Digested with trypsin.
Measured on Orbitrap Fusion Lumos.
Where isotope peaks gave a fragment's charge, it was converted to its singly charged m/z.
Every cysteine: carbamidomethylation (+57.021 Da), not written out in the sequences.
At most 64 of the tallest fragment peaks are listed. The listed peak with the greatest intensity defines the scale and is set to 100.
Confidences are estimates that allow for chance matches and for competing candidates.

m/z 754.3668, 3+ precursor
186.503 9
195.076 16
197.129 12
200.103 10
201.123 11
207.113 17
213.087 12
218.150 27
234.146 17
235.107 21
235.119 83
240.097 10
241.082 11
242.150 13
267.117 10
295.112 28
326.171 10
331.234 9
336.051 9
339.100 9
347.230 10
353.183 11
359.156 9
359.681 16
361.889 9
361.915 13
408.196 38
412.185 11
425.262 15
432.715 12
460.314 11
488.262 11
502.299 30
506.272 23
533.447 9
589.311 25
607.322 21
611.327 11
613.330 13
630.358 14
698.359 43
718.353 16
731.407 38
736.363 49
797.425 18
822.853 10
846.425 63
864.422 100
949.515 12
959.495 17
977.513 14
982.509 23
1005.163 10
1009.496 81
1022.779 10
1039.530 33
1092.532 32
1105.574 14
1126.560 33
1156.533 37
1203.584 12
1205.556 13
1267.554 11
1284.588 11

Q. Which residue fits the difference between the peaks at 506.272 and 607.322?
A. The observed gap, 101.050, agrees with the residue mass of threonine (T), 101.048.

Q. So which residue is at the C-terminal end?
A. Lysine, symbol K.

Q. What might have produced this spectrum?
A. HPTVATEQLQM(ox)YDTQGNLAK (high)

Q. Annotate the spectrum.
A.
| m/z | ion |
|---|---|
| 201.123 | y2-17 |
| 218.150 | y2 |
| 235.119 | b2 |
| 242.150 | int(QL) |
| 331.234 | y3 |
| 359.156 | int(TEQ) |
| 359.681 | b7-18^2 |
| 432.715 | b8^2 |
| 488.262 | b5-18 |
| 502.299 | y5 |
| 506.272 | b5 |
| 589.311 | b6-18 |
| 607.322 | b6 |
| 613.330 | y6-17 |
| 630.358 | y6 |
| 718.353 | b7-18 |
| 731.407 | y7 |
| 736.363 | b7 |
| 846.425 | y8 |
| 864.422 | b8 |
| 949.515 | a9 |
| 959.495 | b9-18 |
| 977.513 | b9 |
| 1009.496 | y9 |
| 1092.532 | y10-64 |
| 1105.574 | b10 |
| 1156.533 | y10 |
| 1267.554 | y11-17 |
| 1284.588 | y11 |